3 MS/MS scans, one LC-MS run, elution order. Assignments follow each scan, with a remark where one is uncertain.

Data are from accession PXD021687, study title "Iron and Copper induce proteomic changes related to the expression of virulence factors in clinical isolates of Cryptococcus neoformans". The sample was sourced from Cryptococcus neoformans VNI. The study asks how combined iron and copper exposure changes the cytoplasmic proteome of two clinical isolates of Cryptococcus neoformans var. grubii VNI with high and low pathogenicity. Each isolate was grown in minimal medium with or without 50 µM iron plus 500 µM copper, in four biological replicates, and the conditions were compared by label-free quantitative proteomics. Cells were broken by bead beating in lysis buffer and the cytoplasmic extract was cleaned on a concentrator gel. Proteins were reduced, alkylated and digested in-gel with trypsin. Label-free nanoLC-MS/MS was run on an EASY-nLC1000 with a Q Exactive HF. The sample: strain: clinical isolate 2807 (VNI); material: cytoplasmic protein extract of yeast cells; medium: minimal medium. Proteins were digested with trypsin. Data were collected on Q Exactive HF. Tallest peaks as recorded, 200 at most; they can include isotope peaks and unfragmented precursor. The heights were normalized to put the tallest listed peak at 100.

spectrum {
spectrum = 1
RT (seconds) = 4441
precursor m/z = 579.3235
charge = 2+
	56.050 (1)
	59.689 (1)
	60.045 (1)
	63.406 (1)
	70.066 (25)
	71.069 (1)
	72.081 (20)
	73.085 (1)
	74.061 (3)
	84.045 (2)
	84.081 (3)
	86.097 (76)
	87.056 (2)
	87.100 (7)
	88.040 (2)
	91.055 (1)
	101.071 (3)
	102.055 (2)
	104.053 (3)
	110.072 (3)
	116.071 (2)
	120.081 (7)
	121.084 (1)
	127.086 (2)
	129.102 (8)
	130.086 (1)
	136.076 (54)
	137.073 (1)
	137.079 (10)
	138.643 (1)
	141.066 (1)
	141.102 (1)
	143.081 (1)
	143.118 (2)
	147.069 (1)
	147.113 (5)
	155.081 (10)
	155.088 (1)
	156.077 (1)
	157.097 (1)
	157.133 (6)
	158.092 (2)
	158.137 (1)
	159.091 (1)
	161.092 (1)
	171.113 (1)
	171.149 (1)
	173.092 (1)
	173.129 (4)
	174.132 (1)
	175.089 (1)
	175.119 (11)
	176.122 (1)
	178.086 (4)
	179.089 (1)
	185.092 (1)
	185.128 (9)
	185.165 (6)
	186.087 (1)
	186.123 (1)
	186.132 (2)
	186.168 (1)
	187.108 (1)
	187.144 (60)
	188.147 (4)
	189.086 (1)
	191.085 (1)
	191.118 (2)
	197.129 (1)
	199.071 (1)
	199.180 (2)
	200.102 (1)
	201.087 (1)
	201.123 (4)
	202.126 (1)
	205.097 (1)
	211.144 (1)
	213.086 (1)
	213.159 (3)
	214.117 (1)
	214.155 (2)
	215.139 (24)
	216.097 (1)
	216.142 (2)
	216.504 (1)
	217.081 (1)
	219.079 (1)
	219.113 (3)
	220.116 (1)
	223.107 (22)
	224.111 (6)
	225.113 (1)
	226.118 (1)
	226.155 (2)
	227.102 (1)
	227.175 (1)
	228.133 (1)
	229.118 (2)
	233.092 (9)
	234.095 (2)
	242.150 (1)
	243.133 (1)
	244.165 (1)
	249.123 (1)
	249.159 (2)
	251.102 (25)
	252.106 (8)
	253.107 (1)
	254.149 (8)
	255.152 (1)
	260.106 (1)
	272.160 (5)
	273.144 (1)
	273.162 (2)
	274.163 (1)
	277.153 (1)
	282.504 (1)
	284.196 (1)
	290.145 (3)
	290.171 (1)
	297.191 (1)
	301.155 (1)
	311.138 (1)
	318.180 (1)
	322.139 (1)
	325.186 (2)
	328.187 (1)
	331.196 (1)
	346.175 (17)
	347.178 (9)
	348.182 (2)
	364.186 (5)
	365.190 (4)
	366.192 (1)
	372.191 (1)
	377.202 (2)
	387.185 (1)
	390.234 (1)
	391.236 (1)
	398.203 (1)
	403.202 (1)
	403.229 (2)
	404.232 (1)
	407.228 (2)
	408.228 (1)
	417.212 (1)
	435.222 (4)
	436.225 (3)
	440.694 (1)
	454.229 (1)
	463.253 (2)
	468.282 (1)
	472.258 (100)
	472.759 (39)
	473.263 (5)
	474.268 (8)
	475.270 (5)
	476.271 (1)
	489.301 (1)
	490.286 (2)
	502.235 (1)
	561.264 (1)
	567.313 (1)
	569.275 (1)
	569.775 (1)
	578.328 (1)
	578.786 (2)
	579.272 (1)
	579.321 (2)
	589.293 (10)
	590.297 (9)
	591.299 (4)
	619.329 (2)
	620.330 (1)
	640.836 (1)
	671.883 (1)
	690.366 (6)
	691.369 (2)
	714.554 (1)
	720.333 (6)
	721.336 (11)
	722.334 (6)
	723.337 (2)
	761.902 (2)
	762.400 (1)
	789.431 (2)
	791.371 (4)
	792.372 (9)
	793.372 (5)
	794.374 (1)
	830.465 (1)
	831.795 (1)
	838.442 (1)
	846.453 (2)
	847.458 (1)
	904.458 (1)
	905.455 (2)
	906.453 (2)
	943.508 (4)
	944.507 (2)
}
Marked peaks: no ion series assigned
Peptide candidates: none found
Neutral mass: 1156.632 Da
Part of the spectrum fits: YSLAMDAIDR (2+, m/z 577.78): y1 175.119, b2 251.102, y2 290.145, b3 364.186, y3 403.229, b4 435.222, y4 474.268, y5 589.293, y6 720.333, y7 791.371, y8 904.458

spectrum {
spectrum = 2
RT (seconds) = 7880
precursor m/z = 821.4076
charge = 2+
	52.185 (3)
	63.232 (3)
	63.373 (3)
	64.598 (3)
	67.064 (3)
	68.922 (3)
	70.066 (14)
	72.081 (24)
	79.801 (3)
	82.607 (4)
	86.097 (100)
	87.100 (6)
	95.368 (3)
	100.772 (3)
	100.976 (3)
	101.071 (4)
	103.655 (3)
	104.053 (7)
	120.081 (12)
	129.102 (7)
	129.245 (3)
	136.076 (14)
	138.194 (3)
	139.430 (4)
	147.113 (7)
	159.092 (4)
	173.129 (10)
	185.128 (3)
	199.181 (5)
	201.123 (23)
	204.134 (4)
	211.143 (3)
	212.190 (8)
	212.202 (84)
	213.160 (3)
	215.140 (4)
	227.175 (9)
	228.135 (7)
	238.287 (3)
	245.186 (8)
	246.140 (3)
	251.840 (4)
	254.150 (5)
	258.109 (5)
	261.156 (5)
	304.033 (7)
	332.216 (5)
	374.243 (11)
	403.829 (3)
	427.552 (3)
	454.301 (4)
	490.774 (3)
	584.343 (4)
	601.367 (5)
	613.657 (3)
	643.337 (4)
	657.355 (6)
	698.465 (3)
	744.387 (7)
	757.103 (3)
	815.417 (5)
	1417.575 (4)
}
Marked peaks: no ion series assigned
Peptide candidates: unknown
Neutral mass: 1640.801 Da

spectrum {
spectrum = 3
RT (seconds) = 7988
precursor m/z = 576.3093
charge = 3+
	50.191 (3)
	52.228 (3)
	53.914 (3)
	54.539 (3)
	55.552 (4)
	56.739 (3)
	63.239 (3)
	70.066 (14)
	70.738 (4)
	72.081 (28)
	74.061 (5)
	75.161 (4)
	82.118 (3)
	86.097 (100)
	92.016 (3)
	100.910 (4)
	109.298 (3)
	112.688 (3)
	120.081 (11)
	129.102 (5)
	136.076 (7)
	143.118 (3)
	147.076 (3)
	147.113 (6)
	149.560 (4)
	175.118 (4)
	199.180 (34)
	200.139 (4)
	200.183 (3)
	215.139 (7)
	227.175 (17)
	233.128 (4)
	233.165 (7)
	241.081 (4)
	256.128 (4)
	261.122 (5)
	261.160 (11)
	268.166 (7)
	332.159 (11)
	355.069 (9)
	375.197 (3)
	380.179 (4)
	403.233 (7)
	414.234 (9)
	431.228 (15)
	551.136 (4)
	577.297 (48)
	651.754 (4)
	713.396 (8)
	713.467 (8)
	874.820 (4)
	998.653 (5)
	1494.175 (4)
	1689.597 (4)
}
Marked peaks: no ion series assigned
Peptide candidates: unidentified
Neutral mass: 1725.906 Da